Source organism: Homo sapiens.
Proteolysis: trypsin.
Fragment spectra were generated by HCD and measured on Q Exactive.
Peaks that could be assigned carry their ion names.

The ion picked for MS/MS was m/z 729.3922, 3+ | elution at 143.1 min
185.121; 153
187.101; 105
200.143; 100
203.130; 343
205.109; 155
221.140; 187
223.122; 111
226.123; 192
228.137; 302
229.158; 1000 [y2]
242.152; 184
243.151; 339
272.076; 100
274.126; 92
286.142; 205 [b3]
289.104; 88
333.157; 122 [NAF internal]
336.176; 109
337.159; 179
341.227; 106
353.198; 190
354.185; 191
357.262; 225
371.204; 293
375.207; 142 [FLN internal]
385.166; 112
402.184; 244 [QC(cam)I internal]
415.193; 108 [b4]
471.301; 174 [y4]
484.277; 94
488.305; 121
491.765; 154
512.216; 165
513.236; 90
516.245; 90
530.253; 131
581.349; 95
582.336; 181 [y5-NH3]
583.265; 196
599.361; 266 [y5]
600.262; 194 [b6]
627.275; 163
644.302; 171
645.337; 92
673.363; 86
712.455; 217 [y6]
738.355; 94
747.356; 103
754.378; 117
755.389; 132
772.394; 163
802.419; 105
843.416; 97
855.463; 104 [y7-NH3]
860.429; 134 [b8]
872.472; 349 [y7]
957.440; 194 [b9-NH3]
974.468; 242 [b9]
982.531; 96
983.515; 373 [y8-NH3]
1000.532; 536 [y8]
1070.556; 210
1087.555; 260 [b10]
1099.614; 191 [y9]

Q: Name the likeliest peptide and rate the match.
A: GDLENAFLNLVQC(cam)IQNKPL
Certainty: confident, 99%
Alternative assignments: -

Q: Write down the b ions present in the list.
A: b3, b4, b6, b8, b9 and b10.

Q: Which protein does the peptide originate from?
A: Annexin A2 (ANXA2, P07355), residues 250 to 268.

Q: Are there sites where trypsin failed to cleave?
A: No missed sites.

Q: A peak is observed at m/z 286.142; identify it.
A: The peak at m/z 286.142 is the ion b3, which here means the first 3 residues (GDL), charge 1+.